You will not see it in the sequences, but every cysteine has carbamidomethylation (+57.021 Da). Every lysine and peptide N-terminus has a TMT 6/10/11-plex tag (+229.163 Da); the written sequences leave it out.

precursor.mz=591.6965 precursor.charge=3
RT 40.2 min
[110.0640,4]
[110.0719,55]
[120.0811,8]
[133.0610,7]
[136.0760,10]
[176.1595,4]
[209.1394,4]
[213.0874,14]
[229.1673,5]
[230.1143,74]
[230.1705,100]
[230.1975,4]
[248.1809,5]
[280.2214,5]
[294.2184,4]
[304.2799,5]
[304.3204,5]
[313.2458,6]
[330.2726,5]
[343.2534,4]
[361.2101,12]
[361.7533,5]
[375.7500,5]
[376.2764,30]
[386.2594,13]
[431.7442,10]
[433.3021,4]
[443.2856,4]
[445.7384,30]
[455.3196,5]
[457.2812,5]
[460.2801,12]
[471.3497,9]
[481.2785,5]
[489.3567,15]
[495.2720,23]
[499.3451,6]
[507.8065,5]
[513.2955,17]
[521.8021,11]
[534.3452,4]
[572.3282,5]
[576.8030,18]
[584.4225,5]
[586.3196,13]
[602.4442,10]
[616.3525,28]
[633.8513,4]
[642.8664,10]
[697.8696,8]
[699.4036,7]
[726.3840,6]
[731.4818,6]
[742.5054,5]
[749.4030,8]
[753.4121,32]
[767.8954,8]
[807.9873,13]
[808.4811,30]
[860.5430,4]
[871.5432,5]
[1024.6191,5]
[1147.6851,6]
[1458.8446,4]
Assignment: KYYEELLK
Chance of being right: 99%
Modifications: only the fixed ones
Formula: C76[13C]12H140N13[15N]3O21
Error: -0.9 ppm
Explained intensity: 32%
From protein: Fam91a1 protein (Fam91a1, B2RYP3)
Protein's organism: Rattus norvegicus
Observed mass: 1772.068 Da
Stretches of unproven order: none
Annotated peaks:
[110.0640,4] [?]
[110.0719,55] [?]
[120.0811,8] [?]
[133.0610,7] [?]
[136.0760,10] [imm(Y)]
[176.1595,4] [?]
[209.1394,4] [?]
[213.0874,14] [?]
[229.1673,5] [?]
[230.1143,74] [?]
[230.1705,100] [whole tag]
[230.1975,4] [?]
[248.1809,5] [?]
[280.2214,5] [?]
[294.2184,4] [b(1) 2+]
[304.2799,5] [?]
[304.3204,5] [?]
[313.2458,6] [?]
[330.2726,5] [?]
[343.2534,4] [?]
[361.2101,12] [?]
[361.7533,5] [?]
[375.7500,5] [b(2) 2+]
[376.2764,30] [y(1)]
[386.2594,13] [?]
[431.7442,10] [?]
[433.3021,4] [?]
[443.2856,4] [?]
[445.7384,30] [?]
[455.3196,5] [?]
[457.2812,5] [b(3) 2+]
[460.2801,12] [?]
[471.3497,9] [y(2)-H2O]
[481.2785,5] [?]
[489.3567,15] [y(2)]
[495.2720,23] [?]
[499.3451,6] [?]
[507.8065,5] [?]
[513.2955,17] [b(4)-NH3 2+]
[521.8021,11] [b(4) 2+]
[534.3452,4] [?]
[572.3282,5] [?]
[576.8030,18] [?]
[584.4225,5] [?]
[586.3196,13] [b(5) 2+]
[602.4442,10] [y(3)]
[616.3525,28] [?]
[633.8513,4] [?]
[642.8664,10] [b(6) 2+]
[697.8696,8] [?]
[699.4036,7] [b(7) 2+]
[726.3840,6] [?]
[731.4818,6] [y(4)]
[742.5054,5] [?]
[749.4030,8] [?]
[753.4121,32] [?]
[767.8954,8] [?]
[807.9873,13] [?]
[808.4811,30] [?]
[860.5430,4] [?]
[871.5432,5] [?]
[1024.6191,5] [?]
[1147.6851,6] [?]
[1458.8446,4] [?]

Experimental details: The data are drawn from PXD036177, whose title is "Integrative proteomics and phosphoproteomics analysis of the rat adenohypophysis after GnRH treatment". This one is from Rattus norvegicus. Recorded for this sample: material: adenohypophysis; multiplexed conditions: negative control and GnRH (gonadorelin) treated. Digestion: trypsin. Acquired on Q Exactive HF with HCD.